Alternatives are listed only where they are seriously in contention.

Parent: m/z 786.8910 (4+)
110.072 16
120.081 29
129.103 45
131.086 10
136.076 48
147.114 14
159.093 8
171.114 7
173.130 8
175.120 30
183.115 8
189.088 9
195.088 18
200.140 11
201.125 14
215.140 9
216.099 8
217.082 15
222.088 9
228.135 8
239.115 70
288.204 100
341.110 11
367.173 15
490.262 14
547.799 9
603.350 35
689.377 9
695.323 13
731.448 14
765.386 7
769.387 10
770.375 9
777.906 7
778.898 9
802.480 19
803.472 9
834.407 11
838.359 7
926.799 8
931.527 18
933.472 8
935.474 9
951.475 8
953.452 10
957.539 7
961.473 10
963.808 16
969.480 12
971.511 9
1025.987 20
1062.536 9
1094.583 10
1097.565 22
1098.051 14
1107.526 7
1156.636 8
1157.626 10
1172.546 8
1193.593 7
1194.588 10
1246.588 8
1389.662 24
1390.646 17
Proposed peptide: THQGENNGLANSIRDSLNEYEAKLSDLR
Chance of being right: 99%
Competing matches: nothing close
Modifications: none
Elemental formula: C130H210N42O49
Error: +3.7 ppm
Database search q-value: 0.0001
Source protein: Laminin subunit alpha-3 (LAMA3, Q16787)
Position in protein: 2012-2039
Observed mass: 3143.535 Da
Order not fixed by the main ion series: T1-H2, G4-G8, A10-D15, S16-N18, S25-D26
Fragment ions: y2 at 288.204, b2 at 239.115, imm. Y at 136.076, y5 at 603.350, y1 at 175.120, y19^2+ at 1097.565, b19^2+ at 1025.987, y7 at 802.480, y8 at 931.527, imm. H at 110.072, b3 at 367.173, y4 at 490.262, y6 at 731.448, internal-SI at 201.125, y26^3+ at 969.480, internal-AK at 200.140, b18^2+ at 961.473, y9 at 1094.583, y13^2+ at 769.387, y9^2+ at 547.799, y25^3+ at 926.799, internal-SI-28 at 173.130, internal-SI-18 at 183.115, internal-LN at 228.135, b8 at 838.359, b20^2+ at 1107.526, internal-GL at 171.114

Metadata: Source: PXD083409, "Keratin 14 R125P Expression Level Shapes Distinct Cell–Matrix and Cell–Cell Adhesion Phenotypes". This sample is of Homo sapiens origin. Digestion: trypsin. What were the spectra measured on? Q Exactive HF.